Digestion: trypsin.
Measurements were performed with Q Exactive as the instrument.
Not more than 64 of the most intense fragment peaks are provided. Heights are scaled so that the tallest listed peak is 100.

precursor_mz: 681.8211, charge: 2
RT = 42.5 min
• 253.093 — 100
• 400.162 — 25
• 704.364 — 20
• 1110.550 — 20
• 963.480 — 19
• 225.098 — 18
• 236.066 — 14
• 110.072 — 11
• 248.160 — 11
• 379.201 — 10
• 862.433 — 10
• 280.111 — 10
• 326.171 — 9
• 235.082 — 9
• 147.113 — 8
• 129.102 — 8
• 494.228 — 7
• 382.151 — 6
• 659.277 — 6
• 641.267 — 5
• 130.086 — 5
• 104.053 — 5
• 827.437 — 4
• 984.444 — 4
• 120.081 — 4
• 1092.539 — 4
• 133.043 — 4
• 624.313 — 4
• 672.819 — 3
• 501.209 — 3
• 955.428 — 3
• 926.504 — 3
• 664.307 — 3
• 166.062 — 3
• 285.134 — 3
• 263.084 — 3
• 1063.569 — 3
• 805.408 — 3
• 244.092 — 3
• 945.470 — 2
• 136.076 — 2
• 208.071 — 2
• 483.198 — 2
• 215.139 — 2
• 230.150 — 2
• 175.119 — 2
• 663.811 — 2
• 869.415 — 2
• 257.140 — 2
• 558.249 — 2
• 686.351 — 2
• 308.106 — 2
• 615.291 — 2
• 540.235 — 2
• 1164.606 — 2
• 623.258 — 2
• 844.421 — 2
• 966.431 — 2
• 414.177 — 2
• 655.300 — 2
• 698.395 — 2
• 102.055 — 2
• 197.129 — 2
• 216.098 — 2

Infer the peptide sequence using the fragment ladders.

In neutral form, the 2+ precursor at m/z 681.8211 has a mass of 1361.628 Da.

Beginning at water plus a proton (19.018), read the y ions from the C-terminus:
y1 147.113: +128.095 = K
y2 248.160: +101.047 = T
y3 379.201: +131.041 = M
y4 494.228: +115.027 = D
y6 704.364: +210.136 = a gap that fits L/I + P (order open)
y7 805.408: +101.044 = T
y8 862.433: +57.025 = G
y9 963.480: +101.047 = T
y10 1110.550: +147.070 = F
End of the y ladder to MH+: 252.08 = a gap that fits D + H (order open)

From a start of one proton (1.007), the b ions read from the N-terminal end:
b2 253.093: +252.086 = a gap that fits D + H (order open)
b3 400.162: +147.069 = F
b4 501.209: +101.047 = T
b6 659.277: +158.068 = a gap that fits A + S, or G + T (order open)
b8 869.415: +210.138 = a gap that fits L/I + P (order open)
b9 984.444: +115.029 = D
Taking water and the last b ion from MH+ leaves 360.18 = a gap that this step does not resolve

Putting the steps together: [gap 252.086]FTGT[gap 210.138]DMTK. This is not a full sequence.

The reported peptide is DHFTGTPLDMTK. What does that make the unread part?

The gap of 252.086 is DH, calculated 252.086.
The gap of 210.138 is PL, calculated 210.137.
Its calculated mass is 1361.629 Da, and the precursor gives 1361.628.

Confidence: firm, 99%
Assigned peaks:
104.053 imm. M
110.072 imm. H
120.081 imm. F
129.102 y(1)-H2O
130.086 y(1)-NH3
147.113 y(1)
225.098 a(2)
230.150 y(2)-H2O
235.082 b(2)-H2O
248.160 y(2)
253.093 b(2)
257.140 internal-HF-CO
285.134 internal-HF
326.171 internal-PLD
379.201 y(3)
382.151 b(3)-H2O
400.162 b(3)
483.198 b(4)-H2O
494.228 y(4)
501.209 b(4)
558.249 b(10) 2+
624.313 y(11) 2+
641.267 b(6)-H2O
659.277 b(6)
672.819 prec-H2O 2+
686.351 y(6)-H2O
704.364 y(6)
805.408 y(7)
844.421 y(8)-H2O
862.433 y(8)
869.415 b(8)
945.470 y(9)-H2O
963.480 y(9)
966.431 b(9)-H2O
984.444 b(9)
1092.539 y(10)-H2O
1110.550 y(10)
Probably mixed in: C[Carbamidomethyl]FEDDNVTHVEGGVNPVR (3+), giving y(1) 175.119, b(2) 308.106, y(7) 698.395, y(8) 827.437, y(9) 926.504, y(10) 1063.569, y(11) 1164.606